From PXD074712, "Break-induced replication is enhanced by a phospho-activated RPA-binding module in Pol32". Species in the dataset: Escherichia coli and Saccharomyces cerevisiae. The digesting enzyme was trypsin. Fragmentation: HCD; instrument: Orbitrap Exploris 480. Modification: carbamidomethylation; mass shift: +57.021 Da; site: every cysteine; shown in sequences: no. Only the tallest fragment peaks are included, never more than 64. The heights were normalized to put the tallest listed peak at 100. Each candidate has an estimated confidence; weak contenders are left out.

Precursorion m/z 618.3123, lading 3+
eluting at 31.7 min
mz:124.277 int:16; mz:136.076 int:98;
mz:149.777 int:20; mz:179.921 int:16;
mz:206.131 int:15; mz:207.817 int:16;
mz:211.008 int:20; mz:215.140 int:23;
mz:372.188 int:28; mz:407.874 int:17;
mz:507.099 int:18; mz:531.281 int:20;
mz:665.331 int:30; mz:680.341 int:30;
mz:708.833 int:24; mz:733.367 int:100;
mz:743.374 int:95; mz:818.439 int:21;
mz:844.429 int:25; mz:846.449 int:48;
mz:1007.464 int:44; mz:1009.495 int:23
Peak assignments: 531.281 (y4), 743.374 (y6 +PD), 372.188 (y6(2+)), 844.429 (y7 +T), 1007.464 (y8 +Y), 733.367 (b6), 846.449 (b7 +I), 1009.495 (b8 +Y), 136.076 (Y immonium)
Putative IDs:
#1 RLDYQGIYTPDQVER (prob. 0.90)
Modifications: none
Monoisotopic mass: 1851.9115 Da
Precursor mass error: +1.9 ppm
Share of listed intensity explained: 64%
Backbone bonds with an ion: 5 of 14
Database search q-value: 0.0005
From protein: Large ribosomal RNA subunit accumulation protein YceD (yceD, P0AB30)